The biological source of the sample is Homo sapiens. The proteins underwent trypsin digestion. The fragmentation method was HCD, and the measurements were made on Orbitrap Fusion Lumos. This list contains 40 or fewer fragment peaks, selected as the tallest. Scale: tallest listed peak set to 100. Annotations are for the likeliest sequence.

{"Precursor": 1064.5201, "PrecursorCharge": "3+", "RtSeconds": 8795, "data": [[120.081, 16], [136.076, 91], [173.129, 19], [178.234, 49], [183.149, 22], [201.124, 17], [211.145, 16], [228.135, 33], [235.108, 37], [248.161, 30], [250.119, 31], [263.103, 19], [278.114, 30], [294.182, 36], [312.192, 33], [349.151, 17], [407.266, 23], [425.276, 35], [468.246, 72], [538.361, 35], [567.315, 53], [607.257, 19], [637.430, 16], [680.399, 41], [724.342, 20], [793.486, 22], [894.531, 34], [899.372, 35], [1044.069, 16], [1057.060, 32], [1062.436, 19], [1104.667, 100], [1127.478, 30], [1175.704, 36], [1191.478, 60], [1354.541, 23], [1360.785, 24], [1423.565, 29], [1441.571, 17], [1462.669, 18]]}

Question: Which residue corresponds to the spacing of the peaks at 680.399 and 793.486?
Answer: The gap is 113.087, which matches leucine or isoleucine (L/I), residue mass 113.084.

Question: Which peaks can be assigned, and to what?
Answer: 120.081 is imm(F), 136.076 is imm(Y), 173.129 is internal-SI-CO, 183.149 is internal-PL-CO, 201.124 is internal-SI, 211.145 is internal-PL, 228.135 is internal-IN, 235.108 is a2+, 248.161 is y2+, 250.119 is internal-NY-CO, 263.103 is b2+, 278.114 is internal-NY, 294.182 is internal-PLT-H2O, 312.192 is internal-PLT, 349.151 is internal-YGQ, 425.276 is internal-PLTL, 468.246 is y4+, 538.361 is internal-PLTLL, 567.315 is y5+, 637.430 is internal-PLTLLV, 680.399 is y6+, 793.486 is y7+, 894.531 is y8+, 899.372 is b7+, 1062.436 is b8+, 1104.667 is y10+, 1127.478 is b9-CH4SO+, 1175.704 is y11+, 1191.478 is b9+, 1354.541 is b10+, 1360.785 is y13+, 1423.565 is b11-H2O+, 1441.571 is b11+

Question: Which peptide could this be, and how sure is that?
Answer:
* DFADRFM(ox)YEYSINYGQAPLTLLVGYTK - 99%

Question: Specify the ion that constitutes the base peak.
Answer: m/z 1104.667 = y10+; the last 10 residues (PLTLLVGYTK), charge 1+.